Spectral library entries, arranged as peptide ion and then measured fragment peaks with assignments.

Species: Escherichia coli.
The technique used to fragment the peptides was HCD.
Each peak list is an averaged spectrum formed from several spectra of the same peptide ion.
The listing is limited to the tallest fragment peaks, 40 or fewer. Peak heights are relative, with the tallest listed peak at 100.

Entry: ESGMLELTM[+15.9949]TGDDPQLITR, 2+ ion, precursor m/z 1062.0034
152.057 ... 8 / 159.092 ... 6 / 175.119 ... 21 y1 / 181.061 ... 9 / 185.092 ... 4 / 217.137 ... 4 / 226.118 ... 11 int. PQ / 274.104 ... 11 b3 / 276.101 ... 6 int. SGM / 276.166 ... 13 y2
311.135 ... 17 / 312.049 ... 6 / 329.146 ... 9 / 339.203 ... 8 int. PQL / 389.251 ... 8 y3 / 514.297 ... 4 / 727.446 ... 100 y6 / 842.471 ... 11 y7 / 1014.518 ... 10 y9 / 1115.567 ... 12 y10
1198.612 ... 8 y11-CH4SO / 1299.655 ... 13 y12-CH4SO / 1363.629 ... 7 / 1412.749 ... 7 y13-CH4SO
Certainty: 0.95

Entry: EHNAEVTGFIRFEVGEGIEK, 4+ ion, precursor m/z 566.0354
159.092 ... 44 / 169.134 ... 27 / 173.129 ... 37 int. VT-CO / 175.120 ... 32 / 183.113 ... 16 int. VT-H2O / 183.150 ... 24 / 185.165 ... 27 / 197.129 ... 20 / 200.140 ... 23 / 201.124 ... 33 int. VT
211.145 ... 18 / 213.161 ... 18 / 215.140 ... 31 / 217.136 ... 28 / 221.104 ... 18 / 226.119 ... 34 / 229.156 ... 48 / 240.135 ... 22 / 244.130 ... 58 / 249.099 ... 38 b2-H2O
258.145 ... 53 y2-H2O / 267.109 ... 47 b2 / 276.156 ... 38 y2 / 363.141 ... 35 b3-H2O / 381.152 ... 29 b3 / 434.180 ... 42 b4-H2O / 446.262 ... 34 y4 / 452.188 ... 36 b4 / 535.232 ... 29 / 563.221 ... 40 b5-H2O
581.232 ... 97 b5 / 632.327 ... 42 y6 / 638.850 ... 31 y11^2+ / 680.299 ... 43 b6 / 712.385 ... 36 y12^2+ / 731.392 ... 17 y7 / 740.894 ... 100 y13^2+ / 791.419 ... 65 y14^2+ / 851.438 ... 17 / 1092.548 ... 21
Certainty: 0.99